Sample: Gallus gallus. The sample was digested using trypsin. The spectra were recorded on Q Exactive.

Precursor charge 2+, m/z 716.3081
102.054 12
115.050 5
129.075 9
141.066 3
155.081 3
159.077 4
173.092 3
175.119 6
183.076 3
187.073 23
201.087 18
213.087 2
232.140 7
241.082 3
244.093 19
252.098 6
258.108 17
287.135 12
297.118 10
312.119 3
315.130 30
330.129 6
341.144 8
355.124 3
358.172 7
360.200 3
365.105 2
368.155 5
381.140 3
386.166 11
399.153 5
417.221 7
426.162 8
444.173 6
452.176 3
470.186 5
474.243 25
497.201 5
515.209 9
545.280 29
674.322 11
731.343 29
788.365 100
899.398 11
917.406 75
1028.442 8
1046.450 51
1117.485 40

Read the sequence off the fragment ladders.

The precursor appears at m/z 716.3081 with charge 2+; its neutral mass is 1430.602 Da.

y-ion series, C-terminus onward, starting at 19.018 (water plus a proton):
y1 175.119: +156.101 = R
y2 232.140: +57.021 = G
y? 360.200: +128.060 = a gap (could be Q, or A + G, in either order)
y? 417.221: +57.021 = G
y? 474.243: +57.022 = G
y? 545.280: +71.037 = A
y? 674.322: +129.042 = E
y? 731.343: +57.021 = G
y? 788.365: +57.022 = G
y? 917.406: +129.041 = E
y? 1046.450: +129.044 = E
y? 1117.485: +71.035 = A
Step from the last y ion to MH+: 314.12 = a gap (could be Q + W, in either order)

The b ladder begins at 1.007 (a proton) and is read from the N-terminus:
b? 315.130: +314.123 = a gap (could be Q + W, in either order)
b? 386.166: +71.036 = A
b? 515.209: +129.043 = E

Partial sequence: {314.123}AEEGGEAGG{128.060}GR.

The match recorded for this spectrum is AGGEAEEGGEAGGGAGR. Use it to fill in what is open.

- AGGE: calculated 314.123, observed 314.123
- GA: calculated 128.059, observed 128.060
Total: 1430.602 Da calculated, 1430.602 Da from the precursor.

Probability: 99%
Fragment matches:
102.054	Imm-E
115.050	internal GG
159.077	internal GE-CO
173.092	internal EA-CO
175.119	y1
183.076	internal EA-H2O
187.073	internal GE
201.087	internal EA
232.140	y2
244.093	internal GGE
258.108	internal GEA
287.135	a4
297.118	b4-H2O
312.119	internal EAE-H2O
315.130	b4
330.129	internal EAE
358.172	a5
360.200	y4
368.155	b5-H2O
386.166	b5
417.221	y5
474.243	y6
497.201	b6-H2O
515.209	b6
545.280	y7
674.322	y8
731.343	y9
788.365	y10
899.398	y11-H2O
917.406	y11
1028.442	y12-H2O
1046.450	y12
1117.485	y13